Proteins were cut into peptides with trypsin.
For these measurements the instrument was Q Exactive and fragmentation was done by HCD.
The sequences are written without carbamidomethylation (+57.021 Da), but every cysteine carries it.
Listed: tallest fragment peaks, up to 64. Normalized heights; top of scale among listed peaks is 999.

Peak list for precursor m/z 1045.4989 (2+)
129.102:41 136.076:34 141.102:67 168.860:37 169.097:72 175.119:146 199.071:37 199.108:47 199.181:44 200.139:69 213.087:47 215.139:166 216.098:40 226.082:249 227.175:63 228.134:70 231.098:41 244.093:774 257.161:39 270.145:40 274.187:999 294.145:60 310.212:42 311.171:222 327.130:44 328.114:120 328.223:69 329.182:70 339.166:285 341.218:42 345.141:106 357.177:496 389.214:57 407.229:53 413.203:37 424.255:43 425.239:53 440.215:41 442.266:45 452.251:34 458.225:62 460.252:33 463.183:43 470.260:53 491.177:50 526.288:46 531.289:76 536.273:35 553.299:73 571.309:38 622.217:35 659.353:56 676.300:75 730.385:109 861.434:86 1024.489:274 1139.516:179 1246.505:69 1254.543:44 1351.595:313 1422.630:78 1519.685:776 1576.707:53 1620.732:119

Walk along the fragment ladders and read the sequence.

A precursor at m/z 1045.4989 with charge 2+ means a neutral mass of 2088.983 Da.

y ladder, read from the C-terminal end, beginning with water plus a proton (19.018):
y1 175.119: +156.101 = R
y2 274.187: +99.068 = V
y3 389.214: +115.027 = D
y4 460.252: +71.038 = A
y5 531.289: +71.037 = A
y6 659.353: +128.064 = Q
y7 730.385: +71.032 = A
y9 1024.489: +294.104 = possibly F + M(+15.99), or M + Y (order not shown)
y10 1139.516: +115.027 = D
y11 1254.543: +115.027 = D
y12 1351.595: +97.052 = P
y13 1422.630: +71.035 = A
y14 1519.685: +97.055 = P
y15 1620.732: +101.047 = T
Intact peptide (MH+) less the final y ion: 469.26 = unidentified residues

b series, read from the N-terminus, starting from a proton (1.007):
b2 244.093: +243.086 = possibly D + Q, or E + N, or G + W (order not shown)
b3 357.177: +113.084 = L/I
b4 470.260: +113.083 = L/I
b5 571.309: +101.049 = T

The steps fix [243.086 Da]LLTPAPDD[294.104 Da]AQAADVR, where a mass stands for residues that they leave open. Read L as L or I.

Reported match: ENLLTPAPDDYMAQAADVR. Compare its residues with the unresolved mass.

EN accounts for the 243.086 gap (calc. 243.086).
YM accounts for the 294.104 gap (calc. 294.104).
The whole peptide comes to 2088.979 Da, against 2088.983 measured.

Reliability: 99%
Assignments:
136.076	immonium Y
141.102	int PA-CO
169.097	int PA
175.119	y1
199.108	int TP
199.181	int LL-CO
200.139	int NL-CO
213.087	int PD
215.139	int LT
216.098	a2
226.082	b2-H2O
227.175	int LL
228.134	int NL
244.093	b2
257.161	y2-NH3
270.145	int TPA
274.187	y2
310.212	int LLT-H2O
328.114	int PDD
328.223	int LLT
329.182	a3
339.166	b3-H2O
341.218	int NLL
357.177	b3
389.214	y3
442.266	a4
452.251	b4-H2O
460.252	y4
470.260	b4
491.177	int PDDY
531.289	y5
553.299	b5-H2O
571.309	b5
622.217	int PDDYM
659.353	y6
676.300	y12^2
730.385	y7
1024.489	y9
1139.516	y10
1254.543	y11
1351.595	y12
1422.630	y13
1519.685	y14
1620.732	y15